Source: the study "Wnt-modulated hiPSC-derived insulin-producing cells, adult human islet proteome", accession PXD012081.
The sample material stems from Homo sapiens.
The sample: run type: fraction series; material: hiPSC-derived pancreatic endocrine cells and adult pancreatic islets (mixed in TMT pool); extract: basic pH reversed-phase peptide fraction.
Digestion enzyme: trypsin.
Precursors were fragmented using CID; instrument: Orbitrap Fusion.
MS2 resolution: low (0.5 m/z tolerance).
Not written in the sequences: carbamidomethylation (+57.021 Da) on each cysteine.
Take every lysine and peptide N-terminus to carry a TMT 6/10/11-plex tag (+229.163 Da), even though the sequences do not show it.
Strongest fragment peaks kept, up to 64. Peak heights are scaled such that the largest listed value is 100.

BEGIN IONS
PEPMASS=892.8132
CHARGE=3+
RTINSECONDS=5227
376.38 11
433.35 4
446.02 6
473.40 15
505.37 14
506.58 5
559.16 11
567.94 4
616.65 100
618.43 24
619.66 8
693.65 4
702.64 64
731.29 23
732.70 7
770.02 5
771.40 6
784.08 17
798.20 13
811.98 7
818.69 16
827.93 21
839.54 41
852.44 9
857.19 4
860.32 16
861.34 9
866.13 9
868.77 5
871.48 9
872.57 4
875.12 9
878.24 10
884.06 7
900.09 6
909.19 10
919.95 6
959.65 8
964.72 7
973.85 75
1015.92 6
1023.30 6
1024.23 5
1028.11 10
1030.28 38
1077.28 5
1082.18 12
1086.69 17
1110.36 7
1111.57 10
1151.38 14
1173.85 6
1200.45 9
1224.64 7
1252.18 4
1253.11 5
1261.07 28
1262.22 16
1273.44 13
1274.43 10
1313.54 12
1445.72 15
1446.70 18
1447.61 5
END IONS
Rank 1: TTKTPEDGDYSYEIIEK
Confidence: high
Mods: only the fixed ones
Molecular formula: C111[13C]12H193N22[15N]3O40
Calculated mass: 2675.4150 Da
Error: +1.0 ppm
Matched intensity: 58%
Protein's organism: Homo sapiens
Observed mass: 2675.418 Da
Order taken from the database: T2-T4, P5-E6, G8-D9, S11-Y12
Ion assignments:
376.38  y1
446.02  b4²⁺
505.37  y2
559.16  b6²⁺
616.65  b7²⁺
618.43  y3
702.64  b9²⁺
731.29  y4
771.40  b3-H2O
784.08  b10²⁺
818.69  b11-H2O²⁺
860.32  y5
861.34  y5 13C
900.09  b12-H2O²⁺
909.19  b12²⁺
959.65  a5
973.85  b13²⁺
1030.28  b14²⁺
1086.69  b15²⁺
1151.38  b16²⁺
1173.85  y16²⁺
1273.44  y8
1274.43  y8 13C
1445.72  y10